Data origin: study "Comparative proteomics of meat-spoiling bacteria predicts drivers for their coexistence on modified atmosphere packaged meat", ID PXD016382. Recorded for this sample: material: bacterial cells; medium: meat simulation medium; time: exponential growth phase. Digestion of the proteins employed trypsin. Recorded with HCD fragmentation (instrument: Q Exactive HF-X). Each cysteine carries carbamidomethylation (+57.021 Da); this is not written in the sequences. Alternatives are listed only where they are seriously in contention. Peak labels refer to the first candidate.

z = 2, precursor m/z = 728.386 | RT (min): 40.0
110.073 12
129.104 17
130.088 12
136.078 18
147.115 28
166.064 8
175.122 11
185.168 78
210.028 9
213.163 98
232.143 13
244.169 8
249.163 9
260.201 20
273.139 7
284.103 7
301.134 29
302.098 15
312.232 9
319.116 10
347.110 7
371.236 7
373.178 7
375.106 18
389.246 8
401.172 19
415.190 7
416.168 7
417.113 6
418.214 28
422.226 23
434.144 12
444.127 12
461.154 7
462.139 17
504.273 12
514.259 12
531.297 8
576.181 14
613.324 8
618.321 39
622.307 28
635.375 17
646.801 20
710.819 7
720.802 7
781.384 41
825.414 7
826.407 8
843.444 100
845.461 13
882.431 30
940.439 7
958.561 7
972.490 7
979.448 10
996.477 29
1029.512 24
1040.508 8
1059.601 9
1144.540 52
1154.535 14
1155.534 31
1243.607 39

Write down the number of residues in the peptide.
The peptide is 14 residues long.

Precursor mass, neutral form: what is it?
It comes to 1454.757 Da, via (m/z − 1.00728) × 2.

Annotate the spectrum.
m/z 175.122: y1
m/z 185.168: a2
m/z 213.163: b2
m/z 232.143: y2
m/z 312.232: b3
m/z 401.172: VN(deam)GE internal
m/z 418.214: y4
m/z 422.226: y8++
m/z 531.297: y5
m/z 613.324: b6
m/z 622.307: y12++
m/z 843.444: y8
m/z 972.490: y9
m/z 1029.512: y10
m/z 1144.540: y11
m/z 1243.607: y12

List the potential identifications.
LVVN(deam)GEPQSIGEGR (very strong)

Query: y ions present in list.
y1, y2, y4, y5, y8, y9, y10, y11 and y12.

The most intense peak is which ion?
Assignment for m/z 843.444: y8, i.e. the last 8 residues (PQSIGEGR), charge 1+.

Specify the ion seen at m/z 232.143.
m/z 232.143 is assigned as y2, that is, the last 2 residues (GR), charge 1+.

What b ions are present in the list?
b2, b3 and b6.